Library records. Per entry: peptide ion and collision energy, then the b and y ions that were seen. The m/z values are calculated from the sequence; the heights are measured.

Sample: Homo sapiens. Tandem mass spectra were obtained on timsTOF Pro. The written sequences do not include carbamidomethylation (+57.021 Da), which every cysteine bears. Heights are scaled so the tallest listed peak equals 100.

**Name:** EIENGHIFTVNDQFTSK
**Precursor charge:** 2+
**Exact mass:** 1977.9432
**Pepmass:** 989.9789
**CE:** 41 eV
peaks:
234.145 <73> [y2]
335.193 <97> [y3]
482.261 <11> [y4]
543.241 <28> [b5]
610.320 <100> [y5]
680.300 <38> [b6]
725.346 <48> [y6]
793.384 <39> [b7]
839.389 <83> [y7]
938.458 <51> [y8]
940.452 <33> [b8]
1039.505 <43> [y9]
1041.500 <53> [b9]
1186.574 <43> [y10]
1254.611 <12> [b11]
1299.658 <80> [y11]
1493.738 <12> [y13]

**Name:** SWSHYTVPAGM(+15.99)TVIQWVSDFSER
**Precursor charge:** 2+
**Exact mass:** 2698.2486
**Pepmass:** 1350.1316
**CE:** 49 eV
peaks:
391.194 <13> [y3]
498.210 <100> [b4]
538.262 <32> [y4]
653.289 <86> [y5]
661.273 <95> [b5]
740.321 <63> [y6]
861.389 <79> [b7]
1365.680 <32> [y11]

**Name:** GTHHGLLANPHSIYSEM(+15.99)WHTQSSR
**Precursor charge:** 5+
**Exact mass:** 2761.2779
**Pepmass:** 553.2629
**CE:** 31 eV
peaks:
296.135 <29> [b3]
302.154 <45> [b6 2+]
349.183 <52> [y3]
358.178 <63> [y6 2+]
358.696 <56> [b7 2+]
394.214 <62> [b8 2+]
433.194 <31> [b4]
451.217 <29> [y7 2+]
451.236 <32> [b9 2+]
477.242 <41> [y4]
490.216 <40> [b5]
568.291 <31> [b11 2+]
578.289 <97> [y5]
589.256 <89> [y9 2+]
603.300 <100> [b6]
632.772 <40> [y10 2+]
668.349 <41> [b13 2+]
714.304 <44> [y11 2+]
715.348 <46> [y6]
716.384 <37> [b7]
787.421 <25> [b8]
793.397 <55> [b15 2+]
814.362 <43> [y13 2+]
882.892 <50> [y14 2+]
901.427 <30> [y7]
901.464 <47> [b9]
931.436 <6> [b17 2+]
1540.685 <6> [y12]

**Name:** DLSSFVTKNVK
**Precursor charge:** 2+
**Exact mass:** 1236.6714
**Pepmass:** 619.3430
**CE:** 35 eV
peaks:
229.118 <47> [b2]
246.181 <100> [y2]
316.150 <65> [b3]
750.367 <31> [b7]
992.505 <96> [b9]
1009.568 <31> [y9]
1091.573 <76> [b10]

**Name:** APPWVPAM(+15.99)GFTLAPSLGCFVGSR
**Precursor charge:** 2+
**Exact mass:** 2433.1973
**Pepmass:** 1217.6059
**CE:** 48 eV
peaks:
319.172 <18> [y3]
418.241 <15> [y4]
452.229 <32> [b4]
551.298 <100> [b5]
565.309 <16> [y5]
648.350 <31> [b6]
719.388 <38> [b7]
782.361 <11> [y7]
866.423 <21> [b8]
895.445 <12> [y8]
1079.530 <36> [y10]
1150.567 <12> [y11]
1284.645 <6> [b12]
1355.682 <31> [b13]
1364.699 <16> [y13]
1652.850 <9> [b16]

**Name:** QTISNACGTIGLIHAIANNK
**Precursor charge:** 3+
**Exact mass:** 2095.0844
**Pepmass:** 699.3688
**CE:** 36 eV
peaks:
261.156 <39> [y2]
280.164 <49> [y5 2+]
343.198 <31> [b3]
375.199 <31> [y3]
384.212 <53> [y7 2+]
430.230 <36> [b4]
440.754 <80> [y8 2+]
446.236 <100> [y4]
497.296 <41> [y9 2+]
525.806 <37> [y10 2+]
559.320 <38> [y5]
582.348 <40> [y11 2+]
615.310 <58> [b6]
630.357 <47> [y6]
632.872 <33> [y12 2+]
661.383 <61> [y13 2+]
741.398 <65> [y14 2+]
767.416 <55> [y7]
769.393 <39> [b15 2+]
776.917 <41> [y15 2+]
825.935 <55> [b16 2+]
832.362 <6> [b8]
833.938 <39> [y16 2+]
877.454 <40> [y17 2+]
880.500 <45> [y8]
933.409 <31> [b9]
933.996 <41> [y18 2+]
975.497 <31> [b19 2+]
984.520 <37> [y19 2+]
993.584 <6> [y9]
1050.605 <45> [y10]
1103.515 <17> [b11]
1163.690 <6> [y11]
1264.737 <6> [y12]
1321.759 <13> [y13]

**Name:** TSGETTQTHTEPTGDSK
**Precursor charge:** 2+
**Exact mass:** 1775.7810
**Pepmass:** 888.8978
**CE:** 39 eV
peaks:
234.145 <47> [y2]
349.172 <19> [y3]
375.151 <49> [b4]
406.193 <28> [y4]
476.199 <31> [b5]
507.241 <18> [y5]
577.246 <16> [b6]
604.294 <100> [y6]
705.305 <24> [b7]
733.336 <59> [y7]
806.353 <18> [b8]
834.384 <32> [y8]
943.412 <33> [b9]
971.443 <18> [y9]
1044.459 <26> [b10]
1072.491 <8> [y10]
1173.502 <30> [b11]
1200.549 <7> [y11]
1301.597 <12> [y12]
1371.602 <40> [b13]
1402.645 <18> [y13]
1428.624 <60> [b14]
1543.651 <26> [b15]

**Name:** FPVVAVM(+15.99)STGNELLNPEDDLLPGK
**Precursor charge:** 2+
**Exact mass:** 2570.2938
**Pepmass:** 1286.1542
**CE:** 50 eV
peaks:
204.134 <26> [y2]
301.187 <12> [y3]
344.197 <100> [b3]
414.271 <94> [y4]
847.438 <15> [b8]
983.504 <17> [y9]

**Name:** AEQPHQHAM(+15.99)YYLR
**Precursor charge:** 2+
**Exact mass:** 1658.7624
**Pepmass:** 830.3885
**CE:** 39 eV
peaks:
329.146 <64> [b3]
426.198 <71> [b4]
451.266 <17> [y3]
563.257 <70> [b5]
614.330 <19> [y4]
691.316 <52> [b6]
761.365 <35> [y5]
828.375 <29> [b7]
832.402 <100> [y6]
899.412 <22> [b8]
969.461 <17> [y7]
1097.520 <51> [y8]

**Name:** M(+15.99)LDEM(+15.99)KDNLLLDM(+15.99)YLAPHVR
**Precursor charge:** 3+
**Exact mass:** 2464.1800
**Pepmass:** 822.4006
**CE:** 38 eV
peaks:
290.172 <53> [y5 2+]
376.154 <39> [b3]
505.196 <28> [b4]
505.202 <12> [b8 2+]
508.299 <100> [y4]
559.277 <38> [y9 2+]
561.744 <29> [b9 2+]
579.336 <34> [y5]
618.286 <47> [b10 2+]
652.232 <21> [b5]
672.361 <13> [y11 2+]
692.420 <30> [y6]
732.341 <31> [b12 2+]
780.327 <20> [b6]
855.484 <14> [y7]
887.391 <33> [b14 2+]
1002.519 <17> [y8]
1045.524 <30> [y17 2+]
1117.546 <28> [y9]
1122.481 <35> [b9]
1230.630 <14> [y10]
1235.565 <14> [b10]

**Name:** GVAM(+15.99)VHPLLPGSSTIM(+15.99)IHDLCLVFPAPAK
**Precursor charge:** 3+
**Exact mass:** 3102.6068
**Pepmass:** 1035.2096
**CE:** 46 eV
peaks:
228.134 <57> [b3]
315.203 <78> [y3]
375.170 <100> [b4]
483.293 <69> [y5]
611.297 <72> [b6]
630.361 <88> [y6]
729.429 <61> [y7]
842.513 <42> [y8]
934.518 <17> [b9]
1037.029 <54> [y19 2+]
1051.542 <33> [b20 2+]
1085.555 <67> [y20 2+]
1115.628 <15> [y10]
1230.655 <17> [y11]

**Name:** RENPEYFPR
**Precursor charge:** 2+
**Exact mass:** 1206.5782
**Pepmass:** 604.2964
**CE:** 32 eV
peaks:
272.172 <72> [y2]
286.151 <26> [b2]
400.194 <67> [b3]
419.240 <38> [y3]
497.247 <67> [b4]
582.303 <40> [y4]
626.289 <100> [b5]
711.346 <49> [y5]
789.353 <30> [b6]
808.399 <89> [y6]
922.442 <38> [y7]
936.421 <21> [b7]
1033.474 <10> [b8]
1051.484 <18> [y8]

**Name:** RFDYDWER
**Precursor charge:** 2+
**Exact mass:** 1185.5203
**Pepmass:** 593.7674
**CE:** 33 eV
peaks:
304.162 <57> [y2]
419.204 <85> [b3]
490.241 <58> [y3]
582.267 <43> [b4]
605.268 <45> [y4]
697.294 <67> [b5]
768.331 <100> [y5]
883.358 <10> [y6]
883.373 <47> [b6]
1012.416 <56> [b7]
1030.427 <44> [y7]